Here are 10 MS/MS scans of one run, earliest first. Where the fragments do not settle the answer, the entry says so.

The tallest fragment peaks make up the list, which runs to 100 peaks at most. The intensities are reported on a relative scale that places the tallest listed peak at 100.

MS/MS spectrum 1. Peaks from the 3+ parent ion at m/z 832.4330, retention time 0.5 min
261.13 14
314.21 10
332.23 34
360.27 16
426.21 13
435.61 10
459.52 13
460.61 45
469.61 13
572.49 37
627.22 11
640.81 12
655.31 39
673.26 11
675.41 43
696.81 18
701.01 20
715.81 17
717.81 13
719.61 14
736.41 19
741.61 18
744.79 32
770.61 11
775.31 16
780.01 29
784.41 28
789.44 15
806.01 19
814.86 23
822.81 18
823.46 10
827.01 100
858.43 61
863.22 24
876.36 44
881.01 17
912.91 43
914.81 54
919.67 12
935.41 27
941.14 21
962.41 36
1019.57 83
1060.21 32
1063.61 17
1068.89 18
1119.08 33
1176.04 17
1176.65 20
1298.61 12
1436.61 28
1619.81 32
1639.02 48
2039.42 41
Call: TRADIYFLEGSPVEFEHKTVR as its M+1 isotope (30%); alternatively none of these (70%)
Assigned peaks: {"b(4)-18": 426.21, "b(11)^2": 627.22, "y(14)^2": 814.86, "b(15)^2": 863.22, "b(8)-18": 962.41, "b(18)^2": 1060.21, "y(19)^2": 1119.08}

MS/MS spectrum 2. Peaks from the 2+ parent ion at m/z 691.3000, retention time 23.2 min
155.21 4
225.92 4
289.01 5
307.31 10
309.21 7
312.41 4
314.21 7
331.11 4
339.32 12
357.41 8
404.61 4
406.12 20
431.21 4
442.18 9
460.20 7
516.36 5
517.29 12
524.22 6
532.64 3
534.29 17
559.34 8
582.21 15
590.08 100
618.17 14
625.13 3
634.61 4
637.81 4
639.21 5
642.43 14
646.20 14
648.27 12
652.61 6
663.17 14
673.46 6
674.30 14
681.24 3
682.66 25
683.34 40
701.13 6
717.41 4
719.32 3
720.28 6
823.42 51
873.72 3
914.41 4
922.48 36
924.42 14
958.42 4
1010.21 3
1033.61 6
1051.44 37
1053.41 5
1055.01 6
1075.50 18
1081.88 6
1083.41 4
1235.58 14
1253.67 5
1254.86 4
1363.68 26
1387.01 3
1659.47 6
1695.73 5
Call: SDKEVC(cam)EQVC(cam)K (99%)
Source protein: Double Cache 2 domain-containing protein (dnm_043390, A0A975BMP2) | Peptide ends: one end was not made by the enzyme
Assigned peaks: {"y(2)": 307.31, "b(3)-17": 314.21, "b(3)": 331.11, "y(3)": 406.12, "b(4)-18": 442.18, "b(4)": 460.20, "y(4)-18": 516.36, "y(4)-17 or y(8)-18^2": 517.29, "y(4)": 534.29, "b(5)": 559.34, "y(9)^2": 590.08, "b(10)^2": 618.17, "y(10)^2": 648.27, "y(5)": 663.17, "parent-18^2": 682.66, "b(6)": 719.32, "y(6)": 823.42, "y(7)": 922.48, "b(8)-18": 958.42, "y(8)-18": 1033.61, "y(8)": 1051.44, "b(9)": 1075.50, "b(10)": 1235.58}

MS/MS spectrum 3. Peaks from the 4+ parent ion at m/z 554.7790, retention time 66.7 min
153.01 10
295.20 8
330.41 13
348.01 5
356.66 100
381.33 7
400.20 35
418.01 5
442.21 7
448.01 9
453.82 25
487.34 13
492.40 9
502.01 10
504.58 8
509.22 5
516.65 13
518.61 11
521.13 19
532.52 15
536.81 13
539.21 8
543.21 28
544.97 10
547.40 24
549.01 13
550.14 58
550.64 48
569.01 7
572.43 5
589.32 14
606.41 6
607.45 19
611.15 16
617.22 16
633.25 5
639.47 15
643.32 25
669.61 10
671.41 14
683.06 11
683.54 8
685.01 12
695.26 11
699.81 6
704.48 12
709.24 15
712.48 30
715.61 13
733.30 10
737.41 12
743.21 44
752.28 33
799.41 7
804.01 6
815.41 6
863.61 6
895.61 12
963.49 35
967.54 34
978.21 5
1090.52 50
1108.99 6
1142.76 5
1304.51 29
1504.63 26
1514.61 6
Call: APIHLHSHFTSGMSPMSHLK as its M+1 isotope (99%)
Source protein: Pyruvate carboxylase subunit B, PycB-like (dnm_059070, A0A975GQF6)
Assigned peaks: {"y(6)^2": 356.66, "b(10)^3": 381.33, "y(7)^2": 400.20, "y(13)^3": 487.34, "b(14)^3": 502.01, "b(9)^2": 521.13, "b(5)": 532.52, "parent-18^4": 550.14, "b(12)^2": 643.32, "b(6)": 669.61, "y(18)^3": 683.06, "y(6)-17": 695.26, "b(13)-18^2": 699.81, "b(13)^2": 709.24, "y(6)": 712.48, "y(19)^3": 715.61, "b(14)-18^2": 743.21, "b(14)^2": 752.28, "y(7)": 799.41, "y(17)^2": 967.54}

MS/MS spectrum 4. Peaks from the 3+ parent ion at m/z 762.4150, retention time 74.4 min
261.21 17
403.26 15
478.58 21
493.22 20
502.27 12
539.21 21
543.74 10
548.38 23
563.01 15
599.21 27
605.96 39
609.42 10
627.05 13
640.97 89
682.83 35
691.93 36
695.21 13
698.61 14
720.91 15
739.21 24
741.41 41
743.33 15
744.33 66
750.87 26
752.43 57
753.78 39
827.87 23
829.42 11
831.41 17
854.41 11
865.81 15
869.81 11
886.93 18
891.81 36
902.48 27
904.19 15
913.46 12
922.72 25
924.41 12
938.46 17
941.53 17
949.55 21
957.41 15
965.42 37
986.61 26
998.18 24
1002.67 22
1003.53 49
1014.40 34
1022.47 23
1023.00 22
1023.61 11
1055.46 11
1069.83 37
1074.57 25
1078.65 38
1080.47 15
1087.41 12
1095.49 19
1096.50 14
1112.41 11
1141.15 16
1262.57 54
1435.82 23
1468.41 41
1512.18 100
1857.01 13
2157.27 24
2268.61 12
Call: KILSASMATVHAATGSQQVLDR as its M+1 isotope (99%)
Source protein: Glyceraldehyde-3-phosphate dehydrogenase (gapB, A0A975BXS3)
Assigned peaks: {"y(3)": 403.26, "y(4)": 502.27, "b(12)^2": 605.96, "y(6)-17 or y(14)^2": 741.41, "b(17)^2": 827.87, "y(17)^2": 886.93, "b(18)^2": 891.81, "y(8)": 902.48, "b(19)^2": 941.53, "y(19)^2": 965.42, "y(9)-17": 986.61, "b(20)^2": 998.18, "b(10)": 1002.67, "y(9)": 1003.53, "y(20)^2": 1022.47, "b(21)^2": 1055.46, "y(10)": 1074.57, "y(21)^2": 1078.65}

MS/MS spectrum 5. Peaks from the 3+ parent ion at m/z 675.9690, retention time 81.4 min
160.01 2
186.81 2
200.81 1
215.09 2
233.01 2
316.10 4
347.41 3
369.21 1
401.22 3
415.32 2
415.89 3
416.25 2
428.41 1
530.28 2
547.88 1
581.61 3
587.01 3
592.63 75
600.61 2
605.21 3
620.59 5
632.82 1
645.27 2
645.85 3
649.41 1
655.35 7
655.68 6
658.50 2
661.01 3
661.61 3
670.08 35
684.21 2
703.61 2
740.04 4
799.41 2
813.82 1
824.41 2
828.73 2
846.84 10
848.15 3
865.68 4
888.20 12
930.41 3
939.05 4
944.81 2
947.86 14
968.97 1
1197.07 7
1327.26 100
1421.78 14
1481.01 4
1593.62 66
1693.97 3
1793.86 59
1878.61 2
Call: MTTVN(deam)GLFTSGDGVGC(cam)SGHK (90%)
Source protein: AprA (aprA, A6YCU3)
Assigned peaks: {"b(2)": 233.01, "b(3)-18": 316.10, "y(8)^2": 401.22, "b(4)-18": 415.32, "b(5)-18": 530.28, "y(12)^2": 581.61, "b(6)": 605.21, "y(6)": 645.27, "y(13)-18^2": 645.85, "parent-18^3": 670.08, "y(15)^2": 740.04, "y(17)^2": 846.84, "b(8)": 865.68, "y(18)-18^2": 888.20, "y(19)-18^2": 939.05, "y(19)^2": 947.86, "y(14)": 1421.78, "y(16)": 1593.62, "y(18)": 1793.86}

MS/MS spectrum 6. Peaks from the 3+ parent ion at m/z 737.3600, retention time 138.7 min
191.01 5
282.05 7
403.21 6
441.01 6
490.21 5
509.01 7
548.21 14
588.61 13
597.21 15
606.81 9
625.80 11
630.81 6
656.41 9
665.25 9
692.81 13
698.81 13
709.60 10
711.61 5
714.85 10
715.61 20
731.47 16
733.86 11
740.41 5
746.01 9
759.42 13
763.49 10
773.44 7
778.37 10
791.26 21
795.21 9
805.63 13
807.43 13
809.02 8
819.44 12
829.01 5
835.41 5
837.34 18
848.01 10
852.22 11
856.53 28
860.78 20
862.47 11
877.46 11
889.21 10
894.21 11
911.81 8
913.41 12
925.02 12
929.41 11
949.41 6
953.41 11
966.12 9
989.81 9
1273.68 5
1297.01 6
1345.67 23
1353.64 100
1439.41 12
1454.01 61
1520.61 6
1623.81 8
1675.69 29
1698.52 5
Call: VTVSEINIPC(cam)SFGPAFEGER as its M+1 isotope (85%); alternatively none of these (15%)
Source protein: CO-methylating acetyl-CoA synthase (cdhC, A0A975BGZ4)
Assigned peaks: {"b(3)-18": 282.05, "y(7)^2": 403.21, "y(4)": 490.21, "parent-18^3": 731.47, "y(13)^2": 733.86, "y(14)^2": 791.26, "y(7)": 805.63, "b(8)": 856.53, "b(16)^2": 860.78, "y(8)": 862.47, "y(16)^2": 911.81, "b(17)^2": 925.02, "b(18)^2 or b(9)": 953.41, "y(12)": 1353.64}

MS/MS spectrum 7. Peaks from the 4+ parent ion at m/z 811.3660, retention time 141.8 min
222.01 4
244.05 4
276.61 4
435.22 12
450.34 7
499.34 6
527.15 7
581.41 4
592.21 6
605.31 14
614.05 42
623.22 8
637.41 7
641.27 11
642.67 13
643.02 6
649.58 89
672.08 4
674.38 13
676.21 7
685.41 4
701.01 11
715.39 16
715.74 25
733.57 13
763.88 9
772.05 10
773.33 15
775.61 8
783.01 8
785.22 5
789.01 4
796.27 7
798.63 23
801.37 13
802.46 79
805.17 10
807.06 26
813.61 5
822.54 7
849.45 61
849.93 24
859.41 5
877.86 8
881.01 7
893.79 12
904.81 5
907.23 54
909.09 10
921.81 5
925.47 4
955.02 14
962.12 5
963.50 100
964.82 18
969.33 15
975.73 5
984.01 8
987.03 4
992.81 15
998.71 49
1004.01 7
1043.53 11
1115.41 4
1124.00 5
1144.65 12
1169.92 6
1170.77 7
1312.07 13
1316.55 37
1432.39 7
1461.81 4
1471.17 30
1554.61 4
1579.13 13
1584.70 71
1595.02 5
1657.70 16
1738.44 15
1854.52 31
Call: TFLDNC(cam)EYTTAIDINPNYVKPDGMMYR as its M+1 isotope (75%); alternatively TFLDNC(cam)EYTTAIDIN(deam)PNYVKPDGMMYR (5%); alternatively none of these (20%)
Source protein: AprA (aprA, A6YCU3)
Assigned peaks (best match): {"y(7)^2": 435.22, "y(8)^2": 499.34, "y(15)^3": 605.31, "b(10)^2": 623.22, "y(16)^3": 642.67, "b(12)^2": 715.39, "b(13)-18^2": 763.88, "y(6)": 772.05, "b(13)^2": 773.33, "y(14)^2": 849.45, "b(15)-18^2 or b(15)-17^2": 877.86, "y(15)^2": 907.23, "y(16)^2": 963.50, "y(25)^3 or y(17)^2": 998.71, "b(8)": 1043.53, "b(9)": 1144.65, "b(11)": 1316.55, "y(13)": 1584.70, "b(14)": 1657.70}

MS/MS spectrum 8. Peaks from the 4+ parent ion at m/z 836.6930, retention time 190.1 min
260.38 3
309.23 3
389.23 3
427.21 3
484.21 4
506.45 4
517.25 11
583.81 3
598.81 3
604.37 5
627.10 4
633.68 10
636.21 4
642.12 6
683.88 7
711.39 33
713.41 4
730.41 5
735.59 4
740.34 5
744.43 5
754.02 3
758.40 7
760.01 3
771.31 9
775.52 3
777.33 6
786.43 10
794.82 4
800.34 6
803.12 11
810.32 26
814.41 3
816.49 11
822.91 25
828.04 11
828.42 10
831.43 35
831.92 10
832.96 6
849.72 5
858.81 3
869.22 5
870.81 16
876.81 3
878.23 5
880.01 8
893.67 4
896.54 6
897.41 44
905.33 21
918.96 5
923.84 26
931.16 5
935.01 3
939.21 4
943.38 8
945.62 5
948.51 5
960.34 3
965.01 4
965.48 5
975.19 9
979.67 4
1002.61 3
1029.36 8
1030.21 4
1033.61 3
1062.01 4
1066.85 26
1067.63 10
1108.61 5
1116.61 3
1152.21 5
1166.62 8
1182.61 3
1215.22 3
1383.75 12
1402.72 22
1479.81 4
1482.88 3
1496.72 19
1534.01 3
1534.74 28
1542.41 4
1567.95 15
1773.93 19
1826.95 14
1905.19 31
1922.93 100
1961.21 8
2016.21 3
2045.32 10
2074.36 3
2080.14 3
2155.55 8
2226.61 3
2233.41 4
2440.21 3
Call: IAHGMLTAGFISAILANQLPGPGTIYMSQELK as its M+1 isotope (98%)
Source protein: Dehydratase domain-containing protein, MaoC-like (dnm_047770, A0A975BNJ6)
Assigned peaks: {"y(3)": 389.23, "y(8)^2": 506.45, "y(4)": 517.25, "y(5)": 604.37, "y(11)^2": 633.68, "b(16)-18^2": 775.52, "b(8)-18": 777.33, "y(15)^2": 831.43, "b(18)-18^2": 896.54, "b(18)-17^2": 897.41, "b(18)^2": 905.33, "y(17)^2": 923.84, "b(24)^2": 1166.62, "b(14)": 1383.75, "y(13)-18": 1402.72, "y(28)^2": 1482.88, "b(15)": 1496.72, "b(30)^2": 1542.41, "b(16)": 1567.95, "b(19)": 1922.93}

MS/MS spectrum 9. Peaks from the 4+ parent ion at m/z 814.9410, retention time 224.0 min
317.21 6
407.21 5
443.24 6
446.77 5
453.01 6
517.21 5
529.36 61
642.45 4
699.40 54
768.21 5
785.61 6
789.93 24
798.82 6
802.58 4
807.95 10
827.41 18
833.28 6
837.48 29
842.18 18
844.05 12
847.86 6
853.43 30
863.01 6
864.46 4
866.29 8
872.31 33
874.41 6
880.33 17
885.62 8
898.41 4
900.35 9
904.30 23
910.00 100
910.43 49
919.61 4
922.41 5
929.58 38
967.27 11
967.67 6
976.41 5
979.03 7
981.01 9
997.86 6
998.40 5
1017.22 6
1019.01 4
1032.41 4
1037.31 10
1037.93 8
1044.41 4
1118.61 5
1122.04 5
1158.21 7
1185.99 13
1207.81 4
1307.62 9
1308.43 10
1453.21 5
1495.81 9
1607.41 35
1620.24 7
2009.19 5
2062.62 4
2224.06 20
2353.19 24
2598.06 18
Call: KEAC(cam)PLGLAPTASTTAMLAMGDALAVVLINKK as its M+1 isotope (25%); alternatively KEAC(cam)PLGLAPTASTTAMLAMGDALAVVLIN(deam)KK (25%); alternatively none of these (50%)
Assigned peaks (best match): {"y(7)^2": 407.21, "b(6) or b(14)^2": 699.40, "b(16)^2": 785.61, "b(17)-18^2": 842.18, "y(16)^2": 844.05, "y(26)^3": 853.43, "b(18)-18^2": 898.41, "b(9)-18": 922.41, "y(18)^2": 929.58, "y(19)^2": 981.01, "y(9)": 997.86}

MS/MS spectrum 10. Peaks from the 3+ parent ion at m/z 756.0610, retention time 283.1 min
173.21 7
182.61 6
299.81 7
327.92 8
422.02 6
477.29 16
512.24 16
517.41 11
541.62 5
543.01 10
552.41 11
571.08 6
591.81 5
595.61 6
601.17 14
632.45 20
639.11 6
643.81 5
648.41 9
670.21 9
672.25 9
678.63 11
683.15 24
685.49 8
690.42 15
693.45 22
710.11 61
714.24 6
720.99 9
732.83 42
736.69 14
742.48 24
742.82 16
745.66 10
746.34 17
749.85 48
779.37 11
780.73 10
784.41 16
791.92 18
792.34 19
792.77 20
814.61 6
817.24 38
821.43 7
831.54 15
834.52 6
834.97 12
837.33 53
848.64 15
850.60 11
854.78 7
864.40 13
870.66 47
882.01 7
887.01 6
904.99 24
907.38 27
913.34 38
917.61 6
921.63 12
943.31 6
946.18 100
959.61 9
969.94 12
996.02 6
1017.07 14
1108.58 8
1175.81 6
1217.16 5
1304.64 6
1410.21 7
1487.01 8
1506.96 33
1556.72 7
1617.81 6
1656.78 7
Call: EVDILIVGGGMAAC(cam)GTAFEVKK as its M+1 isotope (65%); alternatively none of these (35%)
Assigned peaks: {"b(10)^2": 477.29, "b(11)^2": 543.01, "b(5)-18": 552.41, "y(5)-18": 632.45, "b(6)": 683.15, "y(13)^2": 685.49, "y(15)^2": 742.48, "parent-18^3": 749.85, "y(16)^2": 792.34, "b(8)-18": 821.43, "y(17)^2": 848.64, "b(18)^2": 882.01, "y(18)^2": 904.99, "b(19)^2": 946.18, "b(20)^2": 996.02}

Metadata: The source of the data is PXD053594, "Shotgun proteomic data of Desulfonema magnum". Sample origin: Desulfonema magnum str. Montpellier. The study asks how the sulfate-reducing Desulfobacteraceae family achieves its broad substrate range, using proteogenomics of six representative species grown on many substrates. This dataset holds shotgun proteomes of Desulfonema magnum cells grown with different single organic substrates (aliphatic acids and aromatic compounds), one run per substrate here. Cell pellets lysed in urea/thiourea buffer, reduced, alkylated, in-solution trypsin digest (1 µg); nanoLC trap-column with 25 cm C18 column, 240 min gradient; captive spray ESI, amaZon speed ETD ion trap, positive mode, top-20 MS/MS. Sample conditions: material: cells; medium: succinate; extract: whole-cell lysate, in-solution tryptic digest (shotgun). Protease used: trypsin. Which instrument? Bruker Daltonics amaZon series. Expect fragment mass errors of up to 0.5 m/z.